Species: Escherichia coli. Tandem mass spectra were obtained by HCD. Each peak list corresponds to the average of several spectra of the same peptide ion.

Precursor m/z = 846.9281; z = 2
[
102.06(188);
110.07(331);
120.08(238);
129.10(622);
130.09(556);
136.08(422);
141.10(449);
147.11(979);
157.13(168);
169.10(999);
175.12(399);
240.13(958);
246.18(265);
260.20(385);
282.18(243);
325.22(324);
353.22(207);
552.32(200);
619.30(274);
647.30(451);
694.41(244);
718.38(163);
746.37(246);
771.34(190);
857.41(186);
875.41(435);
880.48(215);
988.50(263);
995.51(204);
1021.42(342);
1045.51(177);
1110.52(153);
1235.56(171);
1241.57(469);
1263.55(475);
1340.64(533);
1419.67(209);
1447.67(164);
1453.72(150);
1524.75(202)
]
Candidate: APAIVMDDADLELAVK + a sodium ion in place of a proton (+21.982 Da) (site open)
ID confidence: more likely than not
Runners-up: APAIVMDDADIELAVK + a sodium ion in place of a proton (+21.982 Da) (site open) (less likely)
Explained peaks (first sequence):
[
102.06(188) E immonium;
110.07(331) n/a;
120.08(238) n/a;
129.10(622) y1-H2O+;
130.09(556) y1-NH3+;
136.08(422) n/a;
141.10(449) a2+;
147.11(979) y1+;
157.13(168) n/a;
169.10(999) b2+;
175.12(399) n/a;
240.13(958) b3+;
246.18(265) y2+;
260.20(385) n/a;
282.18(243) PAI internal;
325.22(324) a4+;
353.22(207) b4+;
552.32(200) n/a;
619.30(274) n/a;
647.30(451) n/a;
694.41(244) n/a;
718.38(163) n/a;
746.37(246) n/a;
771.34(190) n/a;
857.41(186) n/a;
875.41(435) n/a;
880.48(215) y8+;
988.50(263) n/a;
995.51(204) y9+;
1021.42(342) b10+;
1045.51(177) n/a;
1110.52(153) y10+;
1235.56(171) a12+;
1241.57(469) y11+;
1263.55(475) b12+;
1340.64(533) y12+;
1419.67(209) a14+;
1447.67(164) b14+;
1453.72(150) y13+;
1524.75(202) y14+
]